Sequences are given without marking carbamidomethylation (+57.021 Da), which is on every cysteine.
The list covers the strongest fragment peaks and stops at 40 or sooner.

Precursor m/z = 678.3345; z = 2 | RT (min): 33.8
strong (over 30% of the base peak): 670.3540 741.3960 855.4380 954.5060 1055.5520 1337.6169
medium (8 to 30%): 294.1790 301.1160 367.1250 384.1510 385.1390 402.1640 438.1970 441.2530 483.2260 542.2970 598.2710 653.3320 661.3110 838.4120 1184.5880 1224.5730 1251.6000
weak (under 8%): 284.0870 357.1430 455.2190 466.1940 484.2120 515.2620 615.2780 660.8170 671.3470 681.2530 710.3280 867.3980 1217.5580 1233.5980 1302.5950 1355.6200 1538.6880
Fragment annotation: b3-17 284.09, y2 294.18, b3 301.12, b4-18 384.15, b4-17 385.14, b4 402.16, y3 441.25, b5-18 483.23, b5-17 484.21, y4 542.30, b6 615.28, y5-17 653.33, y5 670.35, y6 741.40, y7-17 838.41, y7 855.44, y8 954.51, y9 1055.55, y10 1184.59, y11-17 1224.57
Candidate: NGETVNAQTFFK
Assignment confidence: near certain
Mods: none
Calculated monoisotopic mass: 1354.6517 Da
Error: +2.0 ppm
Share of listed intensity explained: 73%
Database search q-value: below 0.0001
Protein: SusC/RagA family protein (BKM63_22615, A0A1J7BM25)
Position in protein: 892-903
Organism: Flavobacterium johnsoniae
Precursor neutral mass: 1354.654 Da
Stretches of unproven order: N1-G2, F11-K12

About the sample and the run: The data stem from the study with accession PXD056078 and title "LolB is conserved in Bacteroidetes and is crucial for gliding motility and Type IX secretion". Sample: Flavobacterium johnsoniae. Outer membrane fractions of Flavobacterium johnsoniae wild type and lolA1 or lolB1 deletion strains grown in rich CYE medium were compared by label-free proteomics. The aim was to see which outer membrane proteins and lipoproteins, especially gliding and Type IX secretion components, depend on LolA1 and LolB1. Digestion protease: trypsin. MS used: timsTOF Pro.